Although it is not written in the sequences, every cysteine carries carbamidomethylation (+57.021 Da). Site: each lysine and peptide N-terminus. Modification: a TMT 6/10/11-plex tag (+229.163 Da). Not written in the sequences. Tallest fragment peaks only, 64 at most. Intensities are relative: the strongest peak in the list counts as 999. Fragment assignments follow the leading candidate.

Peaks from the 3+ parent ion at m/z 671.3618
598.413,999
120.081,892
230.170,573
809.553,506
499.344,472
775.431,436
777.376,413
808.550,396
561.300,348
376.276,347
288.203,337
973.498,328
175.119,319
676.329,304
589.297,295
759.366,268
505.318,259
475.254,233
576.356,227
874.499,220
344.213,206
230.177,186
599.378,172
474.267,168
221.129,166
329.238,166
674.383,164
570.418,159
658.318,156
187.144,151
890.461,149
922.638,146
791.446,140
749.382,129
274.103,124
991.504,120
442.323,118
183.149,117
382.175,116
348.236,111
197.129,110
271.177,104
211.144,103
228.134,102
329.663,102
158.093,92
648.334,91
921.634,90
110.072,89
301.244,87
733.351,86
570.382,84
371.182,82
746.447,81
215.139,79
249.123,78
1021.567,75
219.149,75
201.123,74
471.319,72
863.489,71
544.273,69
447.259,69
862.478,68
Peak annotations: 120.08 -> Imm-F; 158.09 -> y(1)-NH3; 175.12 -> y(1); 187.14 -> internal TL-CO; 197.13 -> internal TL-H2O; 201.12 -> internal VT; 215.14 -> internal TL; 221.13 -> internal TF-CO; 230.17 -> cleaved tag; 249.12 -> internal TF; 271.18 -> y(2)-NH3; 274.10 -> internal SGE; 288.20 -> y(2); 344.21 -> b(1); 447.26 -> a(2); 474.27 -> y(4); 475.25 -> b(2); 544.27 -> y(5)-NH3; 561.30 -> y(5); 589.30 -> b(3); 648.33 -> a(4); 658.32 -> b(4)-H2O; 674.38 -> y(6); 676.33 -> b(4); 749.38 -> a(5); 759.37 -> b(5)-H2O; 775.43 -> y(7); 777.38 -> b(5); 874.50 -> y(8); 890.46 -> b(6); 973.50 -> b(7)-H2O; 991.50 -> b(7); 1021.57 -> y(9)
Best candidate: NMNSTLTFVTLSGELR, 0.99
Modified residues: only the fixed ones; Monoisotopic mass: 2011.0611 Da; Share of listed intensity explained: 56%; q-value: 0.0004; Measured neutral mass: 2011.064 Da; Order taken from the database: G13-E14
Likely also present: VLGVPIIVQASQAEK, charge 3, m/z 670.75; its peaks: 376.28 -> y(1); 442.32 -> b(2); 499.34 -> b(3); 505.32 -> y(2); 576.36 -> y(3); 598.41 -> b(4); 791.45 -> y(5); 808.55 -> b(6); 862.48 -> y(6); 921.63 -> b(7)

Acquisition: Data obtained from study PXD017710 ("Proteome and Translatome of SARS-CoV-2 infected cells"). Material from Homo sapiens was analysed. Recorded for this sample: run type: fraction series; material: cells; fraction: 7. enzyme=trypsin. For these measurements the instrument was Q Exactive HF and fragmentation was done by HCD.